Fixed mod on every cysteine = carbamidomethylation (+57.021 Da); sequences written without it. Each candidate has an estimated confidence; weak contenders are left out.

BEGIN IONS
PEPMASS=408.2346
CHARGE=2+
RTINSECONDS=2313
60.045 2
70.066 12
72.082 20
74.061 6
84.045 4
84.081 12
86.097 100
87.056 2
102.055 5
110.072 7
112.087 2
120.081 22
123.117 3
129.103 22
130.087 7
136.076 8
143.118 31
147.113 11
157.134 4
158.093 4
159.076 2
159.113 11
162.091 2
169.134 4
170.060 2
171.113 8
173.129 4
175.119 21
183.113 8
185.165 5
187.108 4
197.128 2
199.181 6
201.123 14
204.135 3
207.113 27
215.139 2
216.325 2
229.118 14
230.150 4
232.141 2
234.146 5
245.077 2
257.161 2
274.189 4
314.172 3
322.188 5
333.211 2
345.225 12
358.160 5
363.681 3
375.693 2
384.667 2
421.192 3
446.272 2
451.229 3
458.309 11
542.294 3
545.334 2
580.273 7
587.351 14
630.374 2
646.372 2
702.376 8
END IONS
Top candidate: LDELLGR (tentative); alternatively LDELAVR (speculative)
Observed mass: 814.455 Da
Peak labels (first sequence): [(175.119, "y1"), (232.141, "y2"), (345.225, "y3"), (458.309, "y4"), (587.351, "y5"), (702.376, "y6"), (229.118, "b2"), (358.160, "b3"), (158.093, "y1-NH3"), (201.123, "a2"), (84.045, "immonium E-H2O"), (86.097, "immonium L/I"), (102.055, "immonium E"), (112.087, "immonium R-NH3")]

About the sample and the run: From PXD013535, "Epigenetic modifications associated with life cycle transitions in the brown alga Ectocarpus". Sample source (organism): Ectocarpus siliculosus. Experimental condition: strain: Ec32; material: histones from isolated nuclei; extract: acid-extracted histones, SDS-PAGE gel band, protease digest. The proteins had been digested by trypsin. Spectra were recorded on Q Exactive HF-X using HCD fragmentation.